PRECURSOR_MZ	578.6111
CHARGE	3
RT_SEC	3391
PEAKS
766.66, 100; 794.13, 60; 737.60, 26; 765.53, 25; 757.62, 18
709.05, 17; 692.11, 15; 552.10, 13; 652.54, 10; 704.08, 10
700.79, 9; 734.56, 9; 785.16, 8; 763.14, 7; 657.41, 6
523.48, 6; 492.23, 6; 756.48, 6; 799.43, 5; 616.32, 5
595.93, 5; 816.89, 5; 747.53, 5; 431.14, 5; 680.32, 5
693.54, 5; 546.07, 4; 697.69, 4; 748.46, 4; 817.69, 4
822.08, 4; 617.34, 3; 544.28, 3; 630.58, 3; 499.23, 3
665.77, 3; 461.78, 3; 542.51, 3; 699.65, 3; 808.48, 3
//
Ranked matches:
#1 TTDGTTKDDVRLPEGE (confident, 99%)
PTMs: none | Molecular formula: C70H116N20O31 | Theoretical neutral mass: 1732.8115 Da | Mass error: -0.0 ppm | Share of listed intensity explained: 60% | Bonds covered: 9 of 15
Matched peaks: 431.14 = y4+, 544.28 = y5+, 652.54 = b12++, 692.11 = b13-H2O++, 700.79 = b13++, 709.05 = y13++, 765.53 = b14++, 766.66 = y14++, 785.16 = b15-H2O++, 794.13 = b15++, 799.43 = y7+, 816.89 = y15++

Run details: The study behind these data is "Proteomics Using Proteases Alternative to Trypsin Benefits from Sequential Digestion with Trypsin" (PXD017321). Source species: Schizosaccharomyces pombe OY26. The sample: strain: oy26; material: whole cell lysate; extract: in-gel digest with GluC. The proteins underwent Glu-C digestion. Fragment spectra were generated by CID and measured on LTQ Orbitrap Elite. Fragments were measured at unit resolution, so match them within 0.5 m/z.